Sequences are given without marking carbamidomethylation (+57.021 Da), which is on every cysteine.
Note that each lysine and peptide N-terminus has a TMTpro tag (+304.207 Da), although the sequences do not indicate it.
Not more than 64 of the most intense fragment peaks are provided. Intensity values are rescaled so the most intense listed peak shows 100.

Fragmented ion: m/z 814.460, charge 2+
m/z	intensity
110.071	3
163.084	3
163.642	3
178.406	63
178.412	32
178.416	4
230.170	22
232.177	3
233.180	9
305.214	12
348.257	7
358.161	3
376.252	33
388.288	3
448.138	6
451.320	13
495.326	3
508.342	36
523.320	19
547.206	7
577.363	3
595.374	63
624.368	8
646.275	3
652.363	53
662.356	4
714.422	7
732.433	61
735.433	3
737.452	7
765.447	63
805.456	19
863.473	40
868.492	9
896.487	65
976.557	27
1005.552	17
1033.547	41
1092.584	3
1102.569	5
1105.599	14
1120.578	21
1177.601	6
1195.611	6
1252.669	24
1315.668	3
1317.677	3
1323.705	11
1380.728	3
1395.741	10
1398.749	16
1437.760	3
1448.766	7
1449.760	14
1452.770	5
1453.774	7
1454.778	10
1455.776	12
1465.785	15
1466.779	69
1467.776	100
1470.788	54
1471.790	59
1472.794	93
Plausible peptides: {"AFELMHSGK": "99%"}
Modifications: only the fixed ones
Chemical formula: C61[13C]14H120N14[15N]4O19S
Monoisotopic mass: 1626.9049 Da
Bond coverage: 8 of 8
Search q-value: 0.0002
From protein: Alcohol dehydrogenase class-3 (ADH5, P11766)
Position in protein: 358-366
Neutral mass: 1626.905 Da
Order not fixed by the main ion series: none
Peak identities: 896.487 is b5, 765.447 is b4, 595.374 is y3, 732.433 is y4, 652.363 is b3, 1033.547 is b6, 863.473 is y5, 508.342 is y2, 376.252 is b1, 976.557 is y6, 1252.669 is y8, 1120.578 is b7, 523.320 is b2, 805.456 is precursor-H2O(2+), 1005.552 is a6, 1105.599 is y7, 451.320 is y1, 305.214 is intact tag, 868.492 is a5, 624.368 is a3, 348.257 is a1, 737.452 is a4, 714.422 is y4-H2O, 1177.601 is b8, 1102.569 is b7-H2O, 1092.584 is a7, 495.326 is a2, 577.363 is y3-H2O, 110.071 is imm H

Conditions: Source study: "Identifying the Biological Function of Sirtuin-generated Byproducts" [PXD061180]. Sampled organism(s): Homo sapiens. Protein cleavage by trypsin. Measured on Orbitrap Fusion Lumos (HCD).